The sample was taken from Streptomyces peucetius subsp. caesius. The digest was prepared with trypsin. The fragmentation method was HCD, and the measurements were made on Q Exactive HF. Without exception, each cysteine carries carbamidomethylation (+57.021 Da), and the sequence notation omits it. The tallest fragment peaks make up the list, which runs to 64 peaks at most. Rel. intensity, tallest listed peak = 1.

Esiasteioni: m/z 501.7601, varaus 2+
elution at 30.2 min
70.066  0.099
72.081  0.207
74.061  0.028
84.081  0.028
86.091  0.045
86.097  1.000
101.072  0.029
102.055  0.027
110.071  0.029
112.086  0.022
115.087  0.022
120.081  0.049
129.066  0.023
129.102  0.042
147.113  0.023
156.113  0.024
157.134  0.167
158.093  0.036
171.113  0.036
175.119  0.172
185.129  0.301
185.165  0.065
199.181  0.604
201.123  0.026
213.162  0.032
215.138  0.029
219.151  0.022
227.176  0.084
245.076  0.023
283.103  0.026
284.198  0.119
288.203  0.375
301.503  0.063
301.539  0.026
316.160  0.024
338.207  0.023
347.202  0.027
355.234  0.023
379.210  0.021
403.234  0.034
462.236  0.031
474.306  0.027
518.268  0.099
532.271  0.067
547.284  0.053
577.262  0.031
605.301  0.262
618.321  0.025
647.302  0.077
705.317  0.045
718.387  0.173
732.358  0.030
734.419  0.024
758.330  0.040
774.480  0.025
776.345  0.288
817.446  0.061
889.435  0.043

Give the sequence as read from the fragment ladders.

Precursor m/z 501.7601 at 2+ works out to 1001.506 Da neutral mass.

y series read C-terminus first; origin at water plus a proton (19.018):
y1 175.119: +156.101 = R
y2 288.203: +113.084 = L/I
y3 403.234: +115.031 = D
y4 532.271: +129.037 = E
y5 647.302: +115.031 = D
y6 776.345: +129.043 = E
y7 889.435: +113.090 = L/I
Last y -> MH+ (whole peptide): 113.08 = L/I

Answer: the peptide is LIEDEDLR, with calculated mass 1001.503 Da. These steps cannot tell L from I.

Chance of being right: 99%
Peak annotations: 175.119 [y1]; 288.203 [y2]; 403.234 [y3]; 532.271 [y4]; 647.302 [y5]; 776.345 [y6]; 889.435 [y7]; 227.176 [b2]; 158.093 [y1-NH3]; 758.330 [y6-H2O]; 338.207 [b3-H2O]; 199.181 [a2]; 245.076 [internal ED]; 86.097 [imm L/I]; 102.055 [imm E]; 112.086 [imm R-NH3]